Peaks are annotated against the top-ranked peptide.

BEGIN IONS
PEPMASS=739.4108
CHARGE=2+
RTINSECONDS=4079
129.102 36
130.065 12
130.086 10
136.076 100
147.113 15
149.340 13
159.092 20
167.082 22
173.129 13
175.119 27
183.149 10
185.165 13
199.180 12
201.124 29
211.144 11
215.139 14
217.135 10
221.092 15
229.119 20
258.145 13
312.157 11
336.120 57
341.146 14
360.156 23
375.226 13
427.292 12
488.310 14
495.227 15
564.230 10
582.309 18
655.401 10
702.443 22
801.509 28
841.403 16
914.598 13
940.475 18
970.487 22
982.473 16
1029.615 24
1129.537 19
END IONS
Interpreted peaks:
* 147.113 = y1 +K
* 375.226 = y3 +VE
* 488.310 = y4 +L
* 702.443 = y6 +TL
* 801.509 = y7 +V
* 914.598 = y8 +I
* 1029.615 = y9 +N(deam)
* 221.092 = b2 +YG
* 336.120 = b3 +N(deam)
* 564.230 = b5 +LN(deam)
* 129.102 = y1-H2O
* 130.086 = y1-NH3
* 258.145 = y2-H2O
* 173.129 = int(VT-CO)
* 201.124 = int(VT)
* 215.139 = int(TL)
* 229.119 = int(N(deam)L)
* 427.292 = int(IVTL)
* 136.076 = imm Y
Ranked matches:
- YGN(deam)LN(deam)IVTLLVEK [99%]
Calculated monoisotopic mass: 1476.8076 Da
Precursor error: -0.3 ppm
Share of listed intensity explained: 58%
Backbone bonds with an ion: 9 of 12
Observed mass: 1476.807 Da

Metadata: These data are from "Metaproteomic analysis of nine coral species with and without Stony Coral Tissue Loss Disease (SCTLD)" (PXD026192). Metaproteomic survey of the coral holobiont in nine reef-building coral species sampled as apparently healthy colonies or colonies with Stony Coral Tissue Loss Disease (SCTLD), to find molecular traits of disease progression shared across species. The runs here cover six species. Recorded for this sample: organism: Pseudodiploria clivosa; material: coral nubbin (tissue with skeleton). The enzyme used for digestion was trypsin. Note that the instrument was Orbitrap Fusion Lumos.